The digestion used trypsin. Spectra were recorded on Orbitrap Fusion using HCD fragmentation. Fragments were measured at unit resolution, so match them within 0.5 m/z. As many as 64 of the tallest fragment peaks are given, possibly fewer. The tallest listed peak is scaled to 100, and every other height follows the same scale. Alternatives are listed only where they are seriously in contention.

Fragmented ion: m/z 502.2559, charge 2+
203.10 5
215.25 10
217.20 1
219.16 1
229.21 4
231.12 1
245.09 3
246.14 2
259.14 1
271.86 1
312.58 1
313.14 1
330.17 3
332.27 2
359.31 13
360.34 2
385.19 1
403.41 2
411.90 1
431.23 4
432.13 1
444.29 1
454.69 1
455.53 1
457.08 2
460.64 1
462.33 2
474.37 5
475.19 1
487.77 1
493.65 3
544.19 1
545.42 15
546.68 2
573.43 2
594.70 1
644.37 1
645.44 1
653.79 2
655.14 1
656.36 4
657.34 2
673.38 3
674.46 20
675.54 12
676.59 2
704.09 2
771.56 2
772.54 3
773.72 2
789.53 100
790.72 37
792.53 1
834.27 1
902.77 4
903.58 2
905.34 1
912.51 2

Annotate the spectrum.
b2 = 215.25 | y2-NH3 = 229.21 | b3 = 330.17 | y3 = 359.31 | y3 M+1 = 360.34 | a4 = 431.23 | y4 = 474.37 | y4 M+1 = 475.19 | y5 = 545.42 | y6-H2O = 656.36 | y6 = 674.46 | y7-NH3 = 772.54 | y7 = 789.53 | y7 M+1 = 790.72

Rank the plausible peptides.
TLDEADLAR
Estimated probability: 0.99
Alternatives: n/a